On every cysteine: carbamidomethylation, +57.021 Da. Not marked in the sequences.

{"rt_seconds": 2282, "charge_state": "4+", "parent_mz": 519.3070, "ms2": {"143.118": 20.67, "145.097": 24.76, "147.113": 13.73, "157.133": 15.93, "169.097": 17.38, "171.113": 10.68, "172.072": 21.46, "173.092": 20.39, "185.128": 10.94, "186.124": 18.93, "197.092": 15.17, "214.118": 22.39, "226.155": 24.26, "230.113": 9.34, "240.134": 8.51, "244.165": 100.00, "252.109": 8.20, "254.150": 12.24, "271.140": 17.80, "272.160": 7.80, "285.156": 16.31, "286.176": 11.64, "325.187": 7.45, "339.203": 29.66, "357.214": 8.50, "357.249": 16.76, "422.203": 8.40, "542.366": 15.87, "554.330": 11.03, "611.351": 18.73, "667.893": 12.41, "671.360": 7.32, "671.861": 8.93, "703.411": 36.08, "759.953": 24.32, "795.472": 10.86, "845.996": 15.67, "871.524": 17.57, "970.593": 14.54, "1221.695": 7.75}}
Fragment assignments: 147.113: y1; 244.165: y2; 357.249: y3; 542.366: y5; 871.524: y8; 970.593: y9; 554.330: y10(2+); 1221.695: y11; 611.351: y11(2+); 667.893: y12(2+); 703.411: y13(2+); 759.953: y14(2+); 795.472: y15(2+); 845.996: y16(2+); 214.118: b2; 271.140: b3; 226.155: y2-H2O; 197.092: b2-NH3; 186.124: a2; 143.118: internal-GL-CO; 145.097: internal-TA-CO; 157.133: internal-AL-CO; 171.113: internal-GL; 172.072: internal-NG; 173.092: internal-TA; 185.128: internal-AL; 252.109: internal-NH; 254.150: internal-GLT-H2O; 272.160: internal-GLT; 285.156: internal-NGL; 286.176: internal-LTA; 357.214: internal-TALA
Top hit: VNGLTALAINHVDTIGKLPK (secure)
Formula: C93H160N26O27 | Mass error: +2.1 ppm | Backbone bonds with an ion: 15 of 19 | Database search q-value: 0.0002 | Neutral mass: 2073.199 Da | Order taken from the database: V1-N2, D13-I15, G16-K17

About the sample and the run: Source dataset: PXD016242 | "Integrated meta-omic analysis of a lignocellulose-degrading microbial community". Conditions of this sample: organism: SEM1b microbial consortium (Ruminiclostridium thermocellum, Coprothermobacter proteolyticus, Methanothermobacter thermautotrophicus and others); material: cells from culture; medium: spruce cellulose medium; time: 23 h. Proteolysis: trypsin. MS2 spectra: HCD, acquired on Q Exactive.